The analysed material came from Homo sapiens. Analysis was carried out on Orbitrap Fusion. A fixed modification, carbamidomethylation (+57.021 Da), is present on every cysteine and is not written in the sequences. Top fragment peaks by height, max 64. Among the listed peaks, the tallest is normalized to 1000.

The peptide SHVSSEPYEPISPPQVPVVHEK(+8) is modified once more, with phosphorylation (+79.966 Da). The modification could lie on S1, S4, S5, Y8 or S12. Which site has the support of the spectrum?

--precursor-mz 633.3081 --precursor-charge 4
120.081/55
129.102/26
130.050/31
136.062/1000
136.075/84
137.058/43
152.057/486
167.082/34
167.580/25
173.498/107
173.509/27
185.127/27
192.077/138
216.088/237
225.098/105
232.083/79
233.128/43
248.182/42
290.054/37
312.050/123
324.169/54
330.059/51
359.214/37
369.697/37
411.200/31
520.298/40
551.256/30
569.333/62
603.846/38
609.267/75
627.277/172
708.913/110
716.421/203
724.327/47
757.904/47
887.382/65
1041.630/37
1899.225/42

Agreement with y13++ at 757.904 and b8+ at 887.382 is found for S12 but not for Y8. Localization to S12 is in line with b6+ at 627.277, y13++ at 757.904 and b8+ at 887.382; localization to S5 is not. For b6+ at 627.277, y13++ at 757.904 and b8+ at 887.382, S12 gives a match and placement on S4 gives none. The site is S12, and the peptide is written SHVSSEPYEPIS(ph)PPQVPVVHEK(+8).

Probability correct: 0.99
Marked peaks:
716.421  y6+
627.277  b6+
708.913  y13-H3PO4++
225.098  b2+
136.075  Imm-Y
609.267  b6-H2O+
887.382  b8+
569.333  y10++
324.169  b3+
757.904  y13++
724.327  b7+
520.298  y4+
603.846  y11-H3PO4++
411.200  b4+